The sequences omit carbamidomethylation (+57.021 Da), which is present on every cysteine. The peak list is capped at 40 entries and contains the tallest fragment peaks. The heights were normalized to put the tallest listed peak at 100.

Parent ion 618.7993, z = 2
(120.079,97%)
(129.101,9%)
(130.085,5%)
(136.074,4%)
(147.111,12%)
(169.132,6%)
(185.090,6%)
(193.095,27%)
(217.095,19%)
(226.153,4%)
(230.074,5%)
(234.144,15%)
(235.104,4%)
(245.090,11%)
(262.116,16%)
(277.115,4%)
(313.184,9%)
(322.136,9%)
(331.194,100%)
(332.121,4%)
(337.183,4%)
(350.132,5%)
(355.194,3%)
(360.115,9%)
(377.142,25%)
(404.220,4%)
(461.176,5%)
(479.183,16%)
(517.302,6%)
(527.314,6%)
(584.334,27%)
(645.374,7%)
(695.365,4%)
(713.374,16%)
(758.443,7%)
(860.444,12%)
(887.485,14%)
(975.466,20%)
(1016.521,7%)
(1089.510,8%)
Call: FNDFEGPVPSK 0.99
Precursor mass error: +1.4 ppm; Explained intensity: 73%; Bonds covered: 9 of 10; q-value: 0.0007; Precursor neutral mass: 1235.584 Da
Assigned peaks: 331.19 -> y3; 120.08 -> Imm-F; 584.33 -> y6; 377.14 -> b3; 975.47 -> y9; 713.37 -> y7; 262.12 -> b2; 234.14 -> y2; 860.44 -> y8; 147.11 -> y1; 245.09 -> b2-NH3; 360.12 -> b3-NH3; 129.10 -> y1-H2O; 313.18 -> y3-H2O; 1089.51 -> y10; 185.09 -> internal PS; 527.31 -> y5; 130.09 -> y1-NH3; 230.07 -> internal ND; 695.37 -> y7-H2O; 277.12 -> internal FE

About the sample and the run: Sample conditions: organism: Nicotiana benthamiana. Enzymatic digestion was performed using trypsin. Instrument = Orbitrap Exploris 480; fragmentation = HCD.